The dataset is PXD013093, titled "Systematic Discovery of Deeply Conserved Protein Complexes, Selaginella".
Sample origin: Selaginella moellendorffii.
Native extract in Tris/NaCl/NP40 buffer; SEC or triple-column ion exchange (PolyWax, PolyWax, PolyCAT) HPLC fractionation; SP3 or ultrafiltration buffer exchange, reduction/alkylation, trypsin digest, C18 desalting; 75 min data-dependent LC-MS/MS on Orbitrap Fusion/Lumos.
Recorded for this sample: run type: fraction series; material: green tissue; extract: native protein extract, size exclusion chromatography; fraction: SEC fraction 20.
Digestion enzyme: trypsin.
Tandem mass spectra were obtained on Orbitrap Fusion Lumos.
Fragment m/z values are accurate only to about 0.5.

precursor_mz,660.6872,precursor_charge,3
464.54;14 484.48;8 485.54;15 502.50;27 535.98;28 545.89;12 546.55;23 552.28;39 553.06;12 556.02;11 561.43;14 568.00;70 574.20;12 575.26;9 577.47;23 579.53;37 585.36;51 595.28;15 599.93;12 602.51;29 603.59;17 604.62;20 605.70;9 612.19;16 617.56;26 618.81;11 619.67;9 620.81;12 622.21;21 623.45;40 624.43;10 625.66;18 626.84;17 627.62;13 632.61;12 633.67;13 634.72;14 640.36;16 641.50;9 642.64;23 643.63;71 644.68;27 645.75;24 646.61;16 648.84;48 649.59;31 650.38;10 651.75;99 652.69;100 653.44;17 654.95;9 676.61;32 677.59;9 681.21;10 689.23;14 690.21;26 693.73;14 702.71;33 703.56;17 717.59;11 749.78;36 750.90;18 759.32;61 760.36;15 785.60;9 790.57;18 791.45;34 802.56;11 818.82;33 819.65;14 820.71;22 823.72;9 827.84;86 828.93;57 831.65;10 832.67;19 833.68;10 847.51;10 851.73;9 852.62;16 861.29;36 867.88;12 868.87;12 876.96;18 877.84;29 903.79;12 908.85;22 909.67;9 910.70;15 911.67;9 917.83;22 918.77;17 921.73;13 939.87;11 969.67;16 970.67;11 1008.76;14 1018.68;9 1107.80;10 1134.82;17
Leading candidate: INVHIVPHTHDDVGWLK, 50%; or INVHLVPHTHDDVGWLK, 50%
The I/L forms fit the peaks equally well.
Measured neutral mass: 1979.040 Da
Fragment matches, assuming the first: 485.54: y(8) 2+, 535.98: y(9) 2+, 552.28: y(14) 3+, 577.47: b(5), 585.36: y(15) 3+ or y(5)-NH3, 602.51: y(5), 623.45: b(11)-H2O 2+ or y(16) 3+, 632.61: b(11) 2+, 652.69: y(11) 2+, 676.61: b(6), 677.59: b(6) 13C, 702.71: y(12) 2+, 827.84: y(14) 2+, 861.29: b(15) 2+, 876.96: y(15) 2+